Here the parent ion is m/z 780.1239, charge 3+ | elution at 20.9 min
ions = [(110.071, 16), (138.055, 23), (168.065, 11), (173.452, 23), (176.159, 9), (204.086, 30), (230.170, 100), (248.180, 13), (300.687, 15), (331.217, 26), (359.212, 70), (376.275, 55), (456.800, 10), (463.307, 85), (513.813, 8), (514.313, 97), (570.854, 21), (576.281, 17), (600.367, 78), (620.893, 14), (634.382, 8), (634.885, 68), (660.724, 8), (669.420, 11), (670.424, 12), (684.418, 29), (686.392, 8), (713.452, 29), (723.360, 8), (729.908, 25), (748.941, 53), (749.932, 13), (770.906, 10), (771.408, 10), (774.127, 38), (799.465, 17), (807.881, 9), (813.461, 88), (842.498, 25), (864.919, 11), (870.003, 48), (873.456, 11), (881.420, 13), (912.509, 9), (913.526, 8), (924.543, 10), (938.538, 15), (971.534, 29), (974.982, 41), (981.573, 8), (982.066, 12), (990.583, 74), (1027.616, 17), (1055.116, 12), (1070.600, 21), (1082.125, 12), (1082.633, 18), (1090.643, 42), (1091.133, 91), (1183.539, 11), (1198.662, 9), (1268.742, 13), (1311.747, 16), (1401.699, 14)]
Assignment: [TMT6plex]-EPVK[TMT6plex]DIQVEELHSK[TMT6plex] - 99%
Mods: a TMT 6/10/11-plex tag on the N-terminus, a TMT 6/10/11-plex tag on K4 and a TMT 6/10/11-plex tag on K14; Formula: C96[13C]12H179N22[15N]3O31; Calculated mass: 2337.3512 Da; Mass error: -0.6 ppm; Cleavages seen: 11 of 13; Residues the ladder does not order: P2-K4
Identified fragments:
y_1 376.275
y_2 463.307
y_3 600.367
y_3^2+ 300.687
y_4 713.452
y_5 842.498
y_6 971.534
y_7 1070.600
y_8 1198.662
y_9 1311.747
y_13^2+ 990.583
y_13^3+ 660.724
b_1 359.212
b_4^2+ 456.800
b_5 1027.616
b_5^2+ 514.313
b_6^2+ 570.854
b_7^2+ 634.885
b_8^2+ 684.418
b_9^2+ 748.941
b_10^2+ 813.461
b_11^2+ 870.003
b_12^2+ 938.538
y_13-H2O^2+ 981.573
a_1 331.217
parent-H2O^3+ 774.127
imm(H) 110.071
intact tag 230.170
y_13-H2O^2+ isotope 982.066

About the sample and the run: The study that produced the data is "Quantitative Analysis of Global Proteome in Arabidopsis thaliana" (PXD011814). This one is from Arabidopsis thaliana. Recorded for this sample: material: seedling. The proteins were cleaved with trypsin. Fragmentation was carried out by HCD, with Q Exactive as the instrument.